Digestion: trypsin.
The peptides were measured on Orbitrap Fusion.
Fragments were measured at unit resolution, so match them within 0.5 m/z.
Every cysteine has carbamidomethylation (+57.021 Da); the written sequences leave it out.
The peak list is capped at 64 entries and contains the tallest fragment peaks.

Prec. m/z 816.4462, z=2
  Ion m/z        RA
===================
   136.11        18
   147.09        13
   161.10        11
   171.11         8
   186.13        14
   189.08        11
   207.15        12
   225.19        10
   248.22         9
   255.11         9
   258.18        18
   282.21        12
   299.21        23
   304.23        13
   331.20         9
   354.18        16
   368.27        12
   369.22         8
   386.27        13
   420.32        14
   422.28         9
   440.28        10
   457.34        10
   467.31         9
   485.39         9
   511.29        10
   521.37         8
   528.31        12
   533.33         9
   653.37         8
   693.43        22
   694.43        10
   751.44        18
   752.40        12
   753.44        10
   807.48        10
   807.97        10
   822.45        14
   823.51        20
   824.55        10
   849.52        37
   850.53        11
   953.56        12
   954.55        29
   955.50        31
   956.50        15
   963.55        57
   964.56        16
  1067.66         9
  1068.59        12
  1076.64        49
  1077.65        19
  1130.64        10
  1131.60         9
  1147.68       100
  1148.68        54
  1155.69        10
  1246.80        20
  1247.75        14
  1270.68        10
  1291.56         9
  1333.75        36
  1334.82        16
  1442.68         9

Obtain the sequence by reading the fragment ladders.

Charge 2+ and m/z 816.4462 put the neutral mass of the precursor at 1630.878 Da.

y series, read from the C-terminus, beginning at water plus a proton (19.018):
y1 147.09: +128.07 = K/Q
y2 248.22: +101.13 = T
y4 420.32: +172.10 = a gap that may be A + T, or D + G (this step gives no order)
y5 533.33: +113.01 = L/I
y6 693.43: +160.10 = C(+57.02)
y? 849.52: +156.09 = a gap that may be R, or G + V (this step gives no order)
y? 963.55: +114.03 = N
y? 1076.64: +113.09 = L/I
y? 1147.68: +71.04 = A
y? 1246.80: +99.12 = V
y? 1333.75: +86.95 = S
What remains between the final y ion and the whole peptide (MH+)? 298.14 = a gap that this step does not resolve

Starting from a proton (1.007), the b series reads from the N-terminus:
b2 171.11: +170.10 = a gap that may be A + V, or G + L/I (this step gives no order)
b3 299.21: +128.10 = K/Q
b4 386.27: +87.06 = S
b5 485.39: +99.12 = V

These singly charged ions give only part of the sequence: <gap 170.10>(K/Q)SVALN<gap 156.09>CL<gap 172.10>T(K/Q). Leu and Ile weigh the same, so both are written L.

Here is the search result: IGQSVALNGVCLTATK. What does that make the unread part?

170.10 = IG (calculated 170.106)
156.09 = GV (calculated 156.090)
172.10 = TA (calculated 172.085)
Peptide mass: 1630.871 Da (calculated).

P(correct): 99%
What each peak is: 147.09 y1; 171.11 b2; 248.22 y2; 282.21 b3-17; 299.21 b3; 368.27 b4-18; 386.27 b4; 420.32 y4; 457.34 a5; 467.31 b5-18; 485.39 b5; 528.31 a6; 533.33 y5; 693.43 y6; 694.43 y6 M+1; 807.48 prec-18^2; 822.45 b9-18; 823.51 b9-17; 824.55 b9-17 M+1; 849.52 y8; 850.53 y8 M+1; 963.55 y9; 964.56 y9 M+1; 1076.64 y10; 1077.65 y10 M+1; 1130.64 y11-17; 1147.68 y11; 1148.68 y11 M+1; 1246.80 y12; 1247.75 y12 M+1; 1333.75 y13; 1334.82 y13 M+1